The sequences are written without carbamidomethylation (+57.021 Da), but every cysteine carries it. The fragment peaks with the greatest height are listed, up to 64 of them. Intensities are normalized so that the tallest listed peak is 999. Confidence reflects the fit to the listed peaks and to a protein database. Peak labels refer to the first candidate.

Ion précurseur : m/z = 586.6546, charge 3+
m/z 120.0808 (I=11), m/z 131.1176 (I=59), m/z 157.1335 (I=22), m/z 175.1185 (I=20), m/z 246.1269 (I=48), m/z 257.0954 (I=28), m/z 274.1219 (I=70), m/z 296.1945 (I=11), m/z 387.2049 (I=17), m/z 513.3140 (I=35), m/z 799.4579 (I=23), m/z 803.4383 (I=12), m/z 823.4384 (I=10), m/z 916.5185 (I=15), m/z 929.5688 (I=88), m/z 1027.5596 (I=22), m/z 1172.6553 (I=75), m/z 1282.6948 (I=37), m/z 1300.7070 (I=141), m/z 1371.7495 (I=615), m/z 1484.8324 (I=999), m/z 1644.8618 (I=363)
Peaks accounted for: 1484.8324 [y12+], 1371.7495 [y11+], 1644.8618 [y13+], 1300.7070 [y10+], 929.5688 [y7+], 1172.6553 [y9+], 274.1219 [b2+], 246.1269 [a2+], 1282.6948 [y10-H2O+], 513.3140 [y4+], 799.4579 [y6-NH3+], 1027.5596 [y8-NH3+], 175.1185 [y1+], 387.2049 [b3+], 120.0808 [F immonium]
ID: LCLAQQDIFRPQLR (prob. 99%)
Mods: only the fixed ones; Chemical formula: C77H128N24O21S; Calculated mass: 1756.9407 Da; Precursor error: +0.7 ppm; Intensity explained: 94%; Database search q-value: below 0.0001; Order taken from the database: Q6-D7, I8-R10, P11-L13

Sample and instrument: Organism(s): Staphylococcus aureus. Proteins were digested with trypsin. The instrument was Orbitrap Fusion Lumos.